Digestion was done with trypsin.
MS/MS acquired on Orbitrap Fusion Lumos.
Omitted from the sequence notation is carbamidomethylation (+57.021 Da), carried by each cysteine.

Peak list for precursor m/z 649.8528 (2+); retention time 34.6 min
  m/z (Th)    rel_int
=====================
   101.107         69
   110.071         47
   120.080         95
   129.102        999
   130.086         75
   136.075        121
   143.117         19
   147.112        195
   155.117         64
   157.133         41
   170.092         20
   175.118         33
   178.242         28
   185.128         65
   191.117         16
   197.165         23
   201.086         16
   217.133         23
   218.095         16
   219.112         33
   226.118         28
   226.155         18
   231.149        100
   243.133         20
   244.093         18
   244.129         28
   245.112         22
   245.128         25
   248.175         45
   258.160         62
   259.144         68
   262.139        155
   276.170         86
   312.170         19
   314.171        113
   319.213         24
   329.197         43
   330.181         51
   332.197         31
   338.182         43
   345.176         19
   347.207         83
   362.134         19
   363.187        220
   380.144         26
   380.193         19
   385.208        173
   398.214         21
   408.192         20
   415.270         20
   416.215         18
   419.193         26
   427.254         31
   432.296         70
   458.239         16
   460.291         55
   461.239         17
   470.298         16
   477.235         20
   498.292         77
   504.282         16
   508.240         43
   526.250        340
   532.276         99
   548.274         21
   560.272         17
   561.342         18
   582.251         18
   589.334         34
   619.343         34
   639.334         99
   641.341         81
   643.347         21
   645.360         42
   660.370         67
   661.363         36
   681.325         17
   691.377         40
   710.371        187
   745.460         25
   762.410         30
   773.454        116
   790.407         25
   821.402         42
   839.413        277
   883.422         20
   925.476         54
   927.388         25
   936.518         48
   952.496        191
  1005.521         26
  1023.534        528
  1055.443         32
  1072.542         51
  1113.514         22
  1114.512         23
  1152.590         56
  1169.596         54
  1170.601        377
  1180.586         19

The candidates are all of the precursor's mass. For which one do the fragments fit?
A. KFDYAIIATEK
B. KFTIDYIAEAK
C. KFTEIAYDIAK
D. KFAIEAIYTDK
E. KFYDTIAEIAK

KFAIEAIYTDK, candidate D. In terms of matched b and y ions, the counts are 6 for A, 6 for B, 6 for C, 18 for D and 6 for E.

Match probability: 99%
Peak labels: [(129.102, "y1-H2O"), (1023.534, "y9"), (1170.601, "y10"), (526.250, "y4"), (839.413, "y7"), (363.187, "y3"), (147.112, "y1"), (952.496, "y8"), (710.371, "y6"), (385.208, "internal-AIEA"), (262.139, "y2"), (136.075, "immonium Y"), (773.454, "b7"), (314.171, "internal-AIE"), (639.334, "y5"), (120.080, "immonium F"), (276.170, "b2"), (347.207, "b3"), (641.341, "parent-NH3 2+"), (130.086, "y1-NH3"), (432.296, "a4"), (101.107, "a1"), (259.144, "b2-NH3"), (660.370, "b6"), (185.128, "internal-AI"), (258.160, "b2-H2O"), (1152.590, "b10"), (460.291, "b4"), (330.181, "b3-NH3"), (936.518, "b8"), (248.175, "a2"), (329.197, "b3-H2O"), (508.240, "y4-H2O"), (821.402, "y7-H2O"), (157.133, "internal-AI-CO"), (589.334, "b5"), (219.112, "internal-FA"), (332.197, "internal-FAI"), (427.254, "internal-IEAI"), (244.129, "y2-H2O"), (380.144, "internal-YTD"), (1005.521, "y9-H2O"), (745.460, "a7"), (319.213, "a3"), (245.112, "y2-NH3"), (643.347, "b6-NH3"), (477.235, "internal-EAIY"), (243.133, "internal-IE"), (362.134, "internal-YTD-H2O"), (345.176, "y3-H2O"), (561.342, "a5"), (461.239, "internal-FAIE"), (201.086, "internal-EA"), (191.117, "internal-FA-CO")]